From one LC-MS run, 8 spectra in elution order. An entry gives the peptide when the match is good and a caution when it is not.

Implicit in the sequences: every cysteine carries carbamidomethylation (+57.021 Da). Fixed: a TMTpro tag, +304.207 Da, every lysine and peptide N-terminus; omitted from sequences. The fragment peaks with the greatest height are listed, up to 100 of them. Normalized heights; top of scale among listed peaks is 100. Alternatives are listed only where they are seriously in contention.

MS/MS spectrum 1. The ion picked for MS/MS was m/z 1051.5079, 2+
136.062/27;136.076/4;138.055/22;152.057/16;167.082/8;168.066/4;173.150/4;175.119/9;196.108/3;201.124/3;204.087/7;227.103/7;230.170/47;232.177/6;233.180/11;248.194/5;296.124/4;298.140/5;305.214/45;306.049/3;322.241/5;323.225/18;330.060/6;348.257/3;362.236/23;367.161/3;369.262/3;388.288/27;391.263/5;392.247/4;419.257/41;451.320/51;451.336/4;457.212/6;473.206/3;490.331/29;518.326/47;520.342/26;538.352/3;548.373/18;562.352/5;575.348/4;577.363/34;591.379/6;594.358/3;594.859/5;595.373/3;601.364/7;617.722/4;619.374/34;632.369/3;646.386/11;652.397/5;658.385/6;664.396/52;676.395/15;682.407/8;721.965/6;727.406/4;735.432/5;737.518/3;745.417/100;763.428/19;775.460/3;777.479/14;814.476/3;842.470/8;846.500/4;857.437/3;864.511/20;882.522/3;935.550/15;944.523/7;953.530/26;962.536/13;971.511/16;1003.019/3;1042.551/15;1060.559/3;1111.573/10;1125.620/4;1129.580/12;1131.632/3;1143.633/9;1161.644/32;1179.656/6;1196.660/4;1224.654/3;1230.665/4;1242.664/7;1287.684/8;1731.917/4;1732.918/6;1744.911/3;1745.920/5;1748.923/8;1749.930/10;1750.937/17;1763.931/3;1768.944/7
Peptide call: GGVTGS(ph)PEASIS(ph)GSK
Confidence: 55%
Could also be: GGVTGS(ph)PEASISGS(ph)K (prob. 40%)
Source protein: AHNAK nucleoprotein (Ahnak, E9Q616)
Peak labels for the leading candidate: b6-H3PO4 at 745.417, y4-H3PO4 at 664.396, y1 at 451.320, b3 at 518.326, tag ion at 305.214, b2 at 419.257, y3-H2O at 577.363, b4 at 619.374, y9-H3PO4 at 1161.644, a3 at 490.331, y2-H2O at 520.342, b1 at 362.236, y6-H3PO4 at 864.511, b8-H3PO4 at 971.511, b5 at 676.395, y7-H3PO4 at 935.550, b9-H3PO4 at 1042.551, y5-H3PO4 at 777.479, b10-H3PO4 at 1129.580, b7-H3PO4 at 842.470, b11-H3PO4 at 1242.664, int PE at 227.103, b4-H2O at 601.364, a4 at 591.379, b5-H2O at 658.385, int PEA at 298.140, a2 at 391.263, y5-H2O at 857.437, y3 at 595.373, y2 at 538.352, int VT at 201.124

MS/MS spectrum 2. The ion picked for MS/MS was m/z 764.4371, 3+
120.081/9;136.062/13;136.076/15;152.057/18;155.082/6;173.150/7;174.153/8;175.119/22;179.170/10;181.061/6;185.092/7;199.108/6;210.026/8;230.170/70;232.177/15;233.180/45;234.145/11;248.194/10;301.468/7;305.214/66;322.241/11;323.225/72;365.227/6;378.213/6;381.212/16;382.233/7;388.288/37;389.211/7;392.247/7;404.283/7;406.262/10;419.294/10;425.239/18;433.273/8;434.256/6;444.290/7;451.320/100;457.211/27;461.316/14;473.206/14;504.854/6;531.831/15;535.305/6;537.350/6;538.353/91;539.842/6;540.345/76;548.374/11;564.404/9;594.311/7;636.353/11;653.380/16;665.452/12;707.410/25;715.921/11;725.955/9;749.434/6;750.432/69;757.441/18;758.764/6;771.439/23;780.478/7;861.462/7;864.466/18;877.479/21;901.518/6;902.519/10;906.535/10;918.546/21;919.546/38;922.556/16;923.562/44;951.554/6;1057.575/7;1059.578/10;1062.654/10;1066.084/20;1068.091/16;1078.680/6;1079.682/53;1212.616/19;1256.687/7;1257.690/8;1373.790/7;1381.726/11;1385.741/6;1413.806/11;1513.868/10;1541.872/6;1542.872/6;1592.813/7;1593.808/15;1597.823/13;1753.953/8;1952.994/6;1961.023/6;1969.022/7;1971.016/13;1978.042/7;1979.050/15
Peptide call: RKADGYNQPDSK
Confidence: 99%
Source protein: Heterogeneous nuclear ribonucleoprotein Q (Hnrnpr, Q8VHM5); Residues the ladder does not order: K2-D4, G5-N7
Peak labels: y1 at 451.320, y2 at 538.353, b4++ at 540.345, y4 at 750.432, tag ion at 305.214, b4 at 1079.682, b7++ at 707.410, b8++ at 771.439, b10++ at 877.479, y8 at 1212.616, y3 at 653.380, b4-NH3++ at 531.831, imm. Y at 136.076, b1 at 461.316, y3-NH3 at 636.353, b7 at 1413.806, b4-NH3 at 1062.654, a8 at 1513.868, b10 at 1753.953, y5-NH3 at 861.462, b8 M+1 at 1542.872, precursor-NH3+++ at 758.764, b8 at 1541.872

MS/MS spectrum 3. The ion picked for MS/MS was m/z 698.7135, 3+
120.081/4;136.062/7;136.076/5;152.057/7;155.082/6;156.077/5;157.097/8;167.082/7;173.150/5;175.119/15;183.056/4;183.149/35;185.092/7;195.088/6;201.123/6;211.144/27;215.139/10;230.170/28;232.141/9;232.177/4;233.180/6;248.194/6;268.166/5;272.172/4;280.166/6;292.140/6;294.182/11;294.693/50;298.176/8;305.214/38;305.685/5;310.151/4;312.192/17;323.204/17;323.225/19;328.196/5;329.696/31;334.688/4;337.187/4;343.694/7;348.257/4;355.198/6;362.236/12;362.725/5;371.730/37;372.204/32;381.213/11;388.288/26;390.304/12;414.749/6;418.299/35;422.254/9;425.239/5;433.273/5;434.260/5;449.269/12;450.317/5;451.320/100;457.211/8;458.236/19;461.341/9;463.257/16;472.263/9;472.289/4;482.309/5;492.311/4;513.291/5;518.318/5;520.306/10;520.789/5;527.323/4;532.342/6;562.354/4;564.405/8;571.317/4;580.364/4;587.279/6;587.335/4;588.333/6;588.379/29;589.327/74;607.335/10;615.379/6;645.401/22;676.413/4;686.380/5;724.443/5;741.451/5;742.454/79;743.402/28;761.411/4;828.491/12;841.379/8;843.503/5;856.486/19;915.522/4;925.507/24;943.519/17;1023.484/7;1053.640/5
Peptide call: GSAS(ph)PGLSPLTPGHK
Confidence: 99%
Source protein: Telomere-associated protein RIF1 (Rif1, Q6PR54); Residues the ladder does not order: S4-G6, L7-S8, P9-L10
Peak labels: y1 at 451.320, y4 at 742.454, b4-H3PO4 at 589.327, y2++ at 294.693, tag ion at 305.214, y4++ at 371.730, int PL-CO at 183.149, y2 at 588.379, b6-H3PO4 at 743.402, int PL at 211.144, y3 at 645.401, b7-H3PO4 at 856.486, int PLT at 312.192, b8-H3PO4 at 943.519, y3++ at 323.204, b1 at 362.236, b2 at 449.269, int PLT-H2O at 294.182, b3 at 520.306, int LT at 215.139, y5++ at 422.254, int SP-CO at 157.097, b6 at 841.379, int LSP at 298.176, b8-H2O at 1023.484, int SP-H2O at 167.082, int SP at 185.092, int PGH at 292.140, int PGLS at 355.198, int LS at 201.123, int LSP-H2O at 280.166, int GH at 195.088, int PG at 155.082, y7-H2O++ at 518.318, int PGL at 268.166, y4-H2O at 724.443, y7 at 1053.640, b5-H3PO4 at 686.380, y5 at 843.503, y7++ at 527.323, a3 at 492.311

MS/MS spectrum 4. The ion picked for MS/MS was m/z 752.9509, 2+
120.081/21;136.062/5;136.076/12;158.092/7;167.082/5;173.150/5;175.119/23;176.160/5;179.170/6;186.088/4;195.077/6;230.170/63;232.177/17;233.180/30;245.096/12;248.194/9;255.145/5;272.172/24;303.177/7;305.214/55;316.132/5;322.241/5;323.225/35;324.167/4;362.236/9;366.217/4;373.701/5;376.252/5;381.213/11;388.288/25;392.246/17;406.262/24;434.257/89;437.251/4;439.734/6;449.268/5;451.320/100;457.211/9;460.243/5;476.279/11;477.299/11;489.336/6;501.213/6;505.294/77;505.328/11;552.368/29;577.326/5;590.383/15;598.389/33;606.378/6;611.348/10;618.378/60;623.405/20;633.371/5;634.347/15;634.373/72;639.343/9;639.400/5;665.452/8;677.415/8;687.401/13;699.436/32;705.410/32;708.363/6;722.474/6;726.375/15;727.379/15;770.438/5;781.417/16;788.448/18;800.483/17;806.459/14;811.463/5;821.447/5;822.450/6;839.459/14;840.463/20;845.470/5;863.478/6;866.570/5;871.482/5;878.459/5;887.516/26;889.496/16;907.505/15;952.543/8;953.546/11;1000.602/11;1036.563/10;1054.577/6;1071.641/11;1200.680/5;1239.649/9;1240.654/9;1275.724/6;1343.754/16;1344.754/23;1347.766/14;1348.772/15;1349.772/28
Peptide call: EALSTTFK
Confidence: 99%
Source protein: Regulation of nuclear pre-mRNA domain-containing protein 2 (Rprd2, A0A0G2JFN1); Residues the ladder does not order: none
Peak labels: y1 at 451.320, b1 at 434.257, b2 at 505.294, b3 at 618.378, tag ion at 305.214, y2 at 598.389, y3 at 699.436, b4 at 705.410, y5 at 887.516, a1 at 406.262, imm. F at 120.081, b5-H2O at 788.448, y4 at 800.483, b6-H2O at 889.496, a3 at 590.383, b6 at 907.505, b5 at 806.459, b4-H2O at 687.401, y6 at 1000.602, a2 at 477.299, y7 at 1071.641, b7-H2O at 1036.563, a4 at 677.415, b7 at 1054.577
Likely co-fragmented peptide: GNYSLITK, 2+, precursor 752.46. Ions: b2 at 476.279, y2 at 552.368, b3 at 639.343, y3 at 665.452, b4 at 726.375, b5 at 839.459, b6 at 952.543

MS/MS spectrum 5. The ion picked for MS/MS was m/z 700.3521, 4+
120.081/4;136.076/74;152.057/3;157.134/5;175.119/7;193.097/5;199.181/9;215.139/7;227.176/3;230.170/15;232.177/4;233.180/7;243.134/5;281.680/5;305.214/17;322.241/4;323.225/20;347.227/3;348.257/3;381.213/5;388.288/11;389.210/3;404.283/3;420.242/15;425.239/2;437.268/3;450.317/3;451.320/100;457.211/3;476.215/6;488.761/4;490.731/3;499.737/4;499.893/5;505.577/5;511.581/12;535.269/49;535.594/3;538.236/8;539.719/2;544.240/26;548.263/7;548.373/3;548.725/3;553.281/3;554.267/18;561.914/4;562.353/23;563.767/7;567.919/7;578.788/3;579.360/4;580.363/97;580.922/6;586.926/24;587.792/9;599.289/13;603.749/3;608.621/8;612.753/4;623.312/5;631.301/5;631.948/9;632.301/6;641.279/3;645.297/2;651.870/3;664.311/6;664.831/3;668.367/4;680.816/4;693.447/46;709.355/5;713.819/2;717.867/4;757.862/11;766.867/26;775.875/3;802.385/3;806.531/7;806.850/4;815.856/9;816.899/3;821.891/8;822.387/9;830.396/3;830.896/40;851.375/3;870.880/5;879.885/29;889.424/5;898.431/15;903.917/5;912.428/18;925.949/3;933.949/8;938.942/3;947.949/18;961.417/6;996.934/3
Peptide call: DDERRES(ph)ATADAGYAILEK
Confidence: 98%
Source protein: RNA-binding protein 10 (Rbm10, Q99KG3); Residues the ladder does not order: S7-D11
Peak labels: y1 at 451.320, y2 at 580.363, imm. Y at 136.076, b2 at 535.269, y3 at 693.447, b13-H3PO4++ at 830.896, b13++ at 879.885, b11+++ at 544.240, b11-H3PO4++ at 766.867, b13+++ at 586.926, y2-H2O at 562.353, b15-H3PO4++ at 947.949, b14-H3PO4++ at 912.428, tag ion at 305.214, b1 at 420.242, b11++ at 815.856, int IL-CO at 199.181, b7-H3PO4++ at 587.792, y4 at 806.531, b12+++ at 567.919, int LE-CO at 215.139, b14++ at 961.417, b3 at 664.311, int LE at 243.134, b8-H3PO4++ at 623.312, b10-H3PO4++ at 709.355, y2-H2O++ at 281.680, b13-H2O++ at 870.880, b5++ at 488.761, b11-H2O++ at 806.850, b12-H3PO4++ at 802.385, b6++ at 553.281, int IL at 227.176, b15++ at 996.934, b12++ at 851.375, b14+++ at 641.279, y3++ at 347.227, b9-H2O++ at 713.819

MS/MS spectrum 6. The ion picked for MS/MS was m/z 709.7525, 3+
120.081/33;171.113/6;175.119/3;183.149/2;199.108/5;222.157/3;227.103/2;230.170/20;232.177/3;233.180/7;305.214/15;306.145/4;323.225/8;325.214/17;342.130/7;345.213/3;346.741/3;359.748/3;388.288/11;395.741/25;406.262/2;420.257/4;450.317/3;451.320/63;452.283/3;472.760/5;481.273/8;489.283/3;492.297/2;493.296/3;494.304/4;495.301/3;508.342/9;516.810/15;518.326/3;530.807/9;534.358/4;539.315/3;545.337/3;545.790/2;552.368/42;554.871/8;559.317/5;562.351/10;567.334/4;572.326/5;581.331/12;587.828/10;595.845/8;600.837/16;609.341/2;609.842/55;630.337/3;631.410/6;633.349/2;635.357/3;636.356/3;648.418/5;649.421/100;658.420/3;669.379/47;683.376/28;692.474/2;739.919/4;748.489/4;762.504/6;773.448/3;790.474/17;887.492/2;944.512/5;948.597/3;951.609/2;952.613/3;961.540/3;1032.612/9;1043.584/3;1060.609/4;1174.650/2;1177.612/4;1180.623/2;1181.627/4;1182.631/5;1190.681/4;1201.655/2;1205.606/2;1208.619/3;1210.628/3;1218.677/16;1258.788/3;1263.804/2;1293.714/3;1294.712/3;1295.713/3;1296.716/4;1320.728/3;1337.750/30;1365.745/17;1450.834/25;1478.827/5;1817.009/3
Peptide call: TRLDNGVTGFIPTK
Confidence: 99%
Residues the ladder does not order: R2-D4, N5-G6
Peak labels: y3 at 649.421, y1 at 451.320, b9++ at 609.842, y2 at 552.368, imm. F at 120.081, a10 at 1337.750, b10++ at 683.376, b4++ at 395.741, a11 at 1450.834, y3++ at 325.214, b10 at 1365.745, b4 at 790.474, b9 at 1218.677, b9-H2O++ at 600.837, tag ion at 305.214, b8++ at 581.331, b7++ at 530.807, a7 at 1032.612, b6++ at 481.273, y4 at 762.504, int PT-CO at 171.113, y3-H2O at 631.410, b6-NH3 at 944.512, b6-NH3++ at 472.760, b8-H2O++ at 572.326, int PT at 199.108, b11 at 1478.827, b11++ at 739.919, b7 at 1060.609, y2-H2O at 534.358, int TGF at 306.145, a9 at 1190.681, b4-NH3 at 773.448, b6 at 961.540, b7-NH3 at 1043.584, b3-NH3 at 658.420, b2-NH3 at 545.337, b5-NH3 at 887.492, b1 at 406.262, b9-NH3 at 1201.655

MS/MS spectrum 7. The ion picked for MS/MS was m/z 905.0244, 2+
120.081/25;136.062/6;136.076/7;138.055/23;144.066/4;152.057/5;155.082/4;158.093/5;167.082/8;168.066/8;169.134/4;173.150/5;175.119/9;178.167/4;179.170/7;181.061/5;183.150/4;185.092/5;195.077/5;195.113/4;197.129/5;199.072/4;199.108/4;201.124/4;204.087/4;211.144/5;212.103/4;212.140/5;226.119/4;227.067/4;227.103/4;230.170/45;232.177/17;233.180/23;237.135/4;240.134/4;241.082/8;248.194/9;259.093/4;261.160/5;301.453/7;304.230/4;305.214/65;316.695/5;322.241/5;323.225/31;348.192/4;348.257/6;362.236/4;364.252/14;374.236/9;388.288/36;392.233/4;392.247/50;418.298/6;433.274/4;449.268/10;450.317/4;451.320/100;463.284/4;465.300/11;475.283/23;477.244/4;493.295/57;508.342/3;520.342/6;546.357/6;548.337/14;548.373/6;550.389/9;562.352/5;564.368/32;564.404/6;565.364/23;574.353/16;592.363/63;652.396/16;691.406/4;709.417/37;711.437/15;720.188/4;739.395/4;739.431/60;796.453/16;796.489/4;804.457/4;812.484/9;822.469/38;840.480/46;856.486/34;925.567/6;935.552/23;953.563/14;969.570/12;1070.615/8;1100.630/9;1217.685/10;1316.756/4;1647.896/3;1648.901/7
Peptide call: STVFTIFGSNK
Confidence: 99%
Source protein: Sortilin-related receptor (Sorl1, O88307); Residues the ladder does not order: none
Peak labels: y1 at 451.320, tag ion at 305.214, b3 at 592.363, b4 at 739.431, b2 at 493.295, b1 at 392.247, b5 at 840.480, b5-H2O at 822.469, y4 at 709.417, y5 at 856.486, a3 at 564.368, imm. F at 120.081, b2-H2O at 475.283, y2 at 565.364, b6-H2O at 935.552, y3 at 652.396, b3-H2O at 574.353, a4 at 711.437, y2-NH3 at 548.337, b6 at 953.563, a1 at 364.252, y6 at 969.570, a2 at 465.300, y8 at 1217.685, b7 at 1100.630, a5 at 812.484, y7 at 1070.615, a6 at 925.567, int IF at 261.160, y9 at 1316.756, int TV at 201.124, y4-H2O at 691.406, int TVF at 348.192

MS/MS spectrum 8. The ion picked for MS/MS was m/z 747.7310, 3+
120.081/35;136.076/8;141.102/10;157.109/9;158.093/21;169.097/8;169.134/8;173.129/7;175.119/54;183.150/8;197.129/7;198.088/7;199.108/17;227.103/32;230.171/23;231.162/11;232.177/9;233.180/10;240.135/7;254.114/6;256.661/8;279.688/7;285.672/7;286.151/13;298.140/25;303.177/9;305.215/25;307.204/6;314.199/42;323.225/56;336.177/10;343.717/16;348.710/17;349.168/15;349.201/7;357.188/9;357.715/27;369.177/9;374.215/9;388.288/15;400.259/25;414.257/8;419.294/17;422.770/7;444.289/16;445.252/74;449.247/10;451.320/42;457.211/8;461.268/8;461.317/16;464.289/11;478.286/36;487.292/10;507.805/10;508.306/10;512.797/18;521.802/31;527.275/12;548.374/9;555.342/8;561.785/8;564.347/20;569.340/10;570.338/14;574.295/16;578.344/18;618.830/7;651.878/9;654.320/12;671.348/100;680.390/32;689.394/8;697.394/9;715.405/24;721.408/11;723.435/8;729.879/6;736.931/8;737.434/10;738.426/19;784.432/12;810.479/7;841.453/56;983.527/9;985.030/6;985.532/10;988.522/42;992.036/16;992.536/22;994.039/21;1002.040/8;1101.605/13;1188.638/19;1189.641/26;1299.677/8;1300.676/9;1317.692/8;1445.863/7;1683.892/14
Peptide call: RPS(ph)SLQSLFGLPEAAGAR
Confidence: 95%
Source protein: Homeobox protein cut-like 1 (Cux1, P53564); Residues the ladder does not order: S3-Q6, G16-A17
Peak labels: y7 at 671.348, y5 at 445.252, y9 at 841.453, y1 at 175.119, b3-H3PO4++ at 314.199, y10 at 988.522, b6-H3PO4++ at 478.286, imm. F at 120.081, int PE at 227.103, b10-H3PO4++ at 680.390, b7-H3PO4++ at 521.802, b4-H3PO4++ at 357.715, y12 M+1 at 1189.641, int PEA at 298.140, tag ion at 305.215, y1-NH3 at 158.093, y12 at 1188.638, b8-H3PO4++ at 578.344, int PE-CO at 199.108, y6 at 574.295, b1 at 461.317, y11 at 1101.605, y3-NH3 at 286.151, y7-NH3 at 654.320, b6++ at 527.275, y8 at 784.432, b1++ at 231.162, y7++ at 336.177, b11-H3PO4++ M+1 at 737.434, y3 at 303.177, b9-H3PO4++ at 651.878, y13-NH3 M+1 at 1300.676, y4-NH3 at 357.188, y1-H2O at 157.109, y4 at 374.215, int PEAA at 369.177, y13-NH3 at 1299.677, b5-H3PO4++ at 414.257, b11-H3PO4++ at 736.931, b7-H2O++ at 561.785, b2++ at 279.688

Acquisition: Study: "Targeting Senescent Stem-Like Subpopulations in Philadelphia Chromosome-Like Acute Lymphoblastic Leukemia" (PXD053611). Derived from Mus musculus. Sample details: run type: fraction series; material: leukemia cells from xenograft; health: CRLF2-rearranged Ph-like B-cell acute lymphoblastic leukemia; treatment: ruxolitinib in vivo; extract: TiO2 phosphopeptide enrichment; mixed channels: ruxolitinib 0, 3, 7, 28, 56 days in two xenograft models; fraction: 19. Proteins were subjected to digestion with trypsin. Instrument = Q Exactive HF; fragmentation = HCD.